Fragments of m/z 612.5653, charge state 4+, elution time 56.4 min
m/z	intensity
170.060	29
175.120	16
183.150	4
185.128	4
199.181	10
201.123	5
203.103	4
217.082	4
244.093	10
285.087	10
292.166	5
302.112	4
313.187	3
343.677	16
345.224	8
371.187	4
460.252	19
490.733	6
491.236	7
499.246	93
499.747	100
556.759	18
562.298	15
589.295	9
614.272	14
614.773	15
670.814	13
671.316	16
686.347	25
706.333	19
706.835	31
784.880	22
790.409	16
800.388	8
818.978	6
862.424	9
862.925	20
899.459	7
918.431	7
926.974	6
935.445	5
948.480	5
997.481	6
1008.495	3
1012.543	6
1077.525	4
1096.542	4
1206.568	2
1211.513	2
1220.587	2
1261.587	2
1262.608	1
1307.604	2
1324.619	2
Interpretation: LRYEIDTGEETKLVNPEDVAR 99%
Elemental formula: C105H171N29O38
Precursor error: -0.8 ppm
Share of listed intensity explained: 23%
Protein's organism: Mus musculus
Neutral mass: 2446.232 Da
Identified fragments:
170.060	29	unknown
175.120	16	y1
183.150	4	unknown
185.128	4	unknown
199.181	10	unknown
201.123	5	unknown
203.103	4	unknown
217.082	4	unknown
244.093	10	unknown
285.087	10	unknown
292.166	5	unknown
302.112	4	unknown
313.187	3	unknown
343.677	16	y6(2+)
345.224	8	y3
371.187	4	unknown
460.252	19	y4
490.733	6	unknown
491.236	7	unknown
499.246	93	unknown
499.747	100	unknown
556.759	18	unknown
562.298	15	b4
589.295	9	y5
614.272	14	unknown
614.773	15	unknown
670.814	13	unknown
671.316	16	unknown
686.347	25	y6
706.333	19	unknown
706.835	31	unknown
784.880	22	unknown
790.409	16	b6
800.388	8	y7
818.978	6	unknown
862.424	9	unknown
862.925	20	unknown
899.459	7	y8
918.431	7	unknown
926.974	6	unknown
935.445	5	unknown
948.480	5	b8
997.481	6	unknown
1008.495	3	unknown
1012.543	6	y9
1077.525	4	b9
1096.542	4	unknown
1206.568	2	b10
1211.513	2	unknown
1220.587	2	unknown
1261.587	2	unknown
1262.608	1	unknown
1307.604	2	b11
1324.619	2	unknown

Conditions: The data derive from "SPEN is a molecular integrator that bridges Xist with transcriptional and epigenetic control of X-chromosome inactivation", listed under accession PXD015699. The sample was sourced from Mus musculus. Proteolytic enzyme: trypsin. Mass spectrometer Q Exactive HF-X, fragmentation HCD.